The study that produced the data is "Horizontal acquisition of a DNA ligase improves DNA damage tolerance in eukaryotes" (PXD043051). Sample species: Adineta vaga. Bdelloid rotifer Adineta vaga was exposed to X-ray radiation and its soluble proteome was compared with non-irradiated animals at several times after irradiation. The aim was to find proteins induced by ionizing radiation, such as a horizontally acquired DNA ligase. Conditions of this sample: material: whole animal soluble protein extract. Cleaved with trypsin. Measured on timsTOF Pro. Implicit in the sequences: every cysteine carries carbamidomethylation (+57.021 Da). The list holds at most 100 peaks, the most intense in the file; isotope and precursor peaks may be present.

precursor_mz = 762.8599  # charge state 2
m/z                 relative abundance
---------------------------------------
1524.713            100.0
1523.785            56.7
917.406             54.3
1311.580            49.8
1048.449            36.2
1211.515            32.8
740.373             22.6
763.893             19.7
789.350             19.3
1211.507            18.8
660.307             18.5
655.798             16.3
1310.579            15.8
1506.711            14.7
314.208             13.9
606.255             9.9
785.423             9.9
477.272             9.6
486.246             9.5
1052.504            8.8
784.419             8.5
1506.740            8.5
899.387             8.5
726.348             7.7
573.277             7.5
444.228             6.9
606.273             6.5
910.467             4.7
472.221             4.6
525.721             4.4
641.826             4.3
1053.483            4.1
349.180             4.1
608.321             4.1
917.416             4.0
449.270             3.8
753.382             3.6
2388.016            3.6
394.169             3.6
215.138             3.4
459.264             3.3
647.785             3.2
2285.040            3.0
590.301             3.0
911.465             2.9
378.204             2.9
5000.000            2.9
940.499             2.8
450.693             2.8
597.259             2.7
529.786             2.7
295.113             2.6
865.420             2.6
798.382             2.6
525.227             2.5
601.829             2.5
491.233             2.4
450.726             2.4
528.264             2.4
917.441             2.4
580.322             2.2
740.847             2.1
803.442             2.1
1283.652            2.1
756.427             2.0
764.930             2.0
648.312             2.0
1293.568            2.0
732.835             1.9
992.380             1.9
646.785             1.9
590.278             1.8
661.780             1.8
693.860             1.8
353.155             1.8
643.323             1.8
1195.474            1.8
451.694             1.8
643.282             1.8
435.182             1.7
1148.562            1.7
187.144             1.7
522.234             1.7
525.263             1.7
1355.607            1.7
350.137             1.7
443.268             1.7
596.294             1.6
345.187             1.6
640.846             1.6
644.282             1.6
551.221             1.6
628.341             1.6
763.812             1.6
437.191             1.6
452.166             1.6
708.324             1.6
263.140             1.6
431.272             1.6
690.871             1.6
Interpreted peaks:
349.180	y3
486.246	y4
573.277	y5
660.307	y6
789.350	y7
917.406	y8
1048.449	y9
1211.507	y10
606.255	y10^2
1310.579	y11
655.798	y11^2
215.138	b2
314.208	b3
477.272	b4
608.321	b5
865.420	b7
643.282	y6-17
899.387	y8-18
450.693	y8-17^2
597.259	y10-18^2
1293.568	y11-17
646.785	y11-18^2
459.264	b4-18
590.301	b5-18
187.144	a2
1524.713	precursor
Rank 1: TIVYMQESSHSSR
Estimated confidence: 0.99
Mods: none; Observed mass: 1523.705 Da; Order not shown by the fragments: T1-I2, S11-R13